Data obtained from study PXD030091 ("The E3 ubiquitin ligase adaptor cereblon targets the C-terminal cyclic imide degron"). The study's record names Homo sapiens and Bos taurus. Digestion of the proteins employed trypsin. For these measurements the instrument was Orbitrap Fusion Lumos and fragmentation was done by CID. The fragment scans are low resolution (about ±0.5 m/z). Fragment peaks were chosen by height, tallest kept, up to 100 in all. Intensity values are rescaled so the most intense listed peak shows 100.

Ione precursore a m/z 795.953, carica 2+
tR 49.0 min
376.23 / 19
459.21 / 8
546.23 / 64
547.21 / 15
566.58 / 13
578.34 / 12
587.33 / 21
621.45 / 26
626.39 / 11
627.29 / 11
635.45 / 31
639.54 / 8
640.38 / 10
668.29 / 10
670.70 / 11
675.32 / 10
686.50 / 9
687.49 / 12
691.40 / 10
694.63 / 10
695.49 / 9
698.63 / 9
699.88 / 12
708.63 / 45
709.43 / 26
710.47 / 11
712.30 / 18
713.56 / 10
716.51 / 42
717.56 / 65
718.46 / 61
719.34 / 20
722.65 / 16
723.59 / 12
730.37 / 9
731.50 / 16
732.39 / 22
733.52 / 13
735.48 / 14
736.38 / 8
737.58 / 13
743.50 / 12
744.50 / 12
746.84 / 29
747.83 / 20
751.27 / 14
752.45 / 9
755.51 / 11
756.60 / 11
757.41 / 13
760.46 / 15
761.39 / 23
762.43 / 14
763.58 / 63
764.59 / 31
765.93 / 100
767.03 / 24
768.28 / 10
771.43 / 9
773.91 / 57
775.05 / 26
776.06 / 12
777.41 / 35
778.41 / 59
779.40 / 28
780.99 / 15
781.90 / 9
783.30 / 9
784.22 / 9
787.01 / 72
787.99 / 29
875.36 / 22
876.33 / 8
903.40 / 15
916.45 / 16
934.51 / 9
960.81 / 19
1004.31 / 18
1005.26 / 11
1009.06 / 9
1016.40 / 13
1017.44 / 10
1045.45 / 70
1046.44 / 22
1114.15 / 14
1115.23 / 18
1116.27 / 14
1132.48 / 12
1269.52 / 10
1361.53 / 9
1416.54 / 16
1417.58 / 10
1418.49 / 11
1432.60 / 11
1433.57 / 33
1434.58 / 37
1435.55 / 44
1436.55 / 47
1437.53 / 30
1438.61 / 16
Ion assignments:
mz,ion
459.21,y3 +HFR
546.23,y4 +S
675.32,y5 +E
875.36,y7 +TV
1004.31,y8 +E
587.33,b1 +(tmt)-K(tmt)
716.51,b2 +E
916.45,b4 +TV
1045.45,b5 +E
1132.48,b6 +S
1269.52,b7 +H
635.45,b7²⁺
787.01,precursor-H2O²⁺
547.21,y4 iso1
876.33,y7 iso1
1005.26,y8 iso1
1046.44,b5 iso1
Call: (tmt)-K(tmt)ETVESHFR
Assignment confidence: 0.99
Modifications: a TMT 6/10/11-plex tag on the N-terminus and a TMT 6/10/11-plex tag on K1
Chemical formula: C65[13C]8H117N17[15N]2O20
Bond coverage: 6 of 8
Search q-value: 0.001
Residues whose order the peaks leave open: T3-V4, F8-R9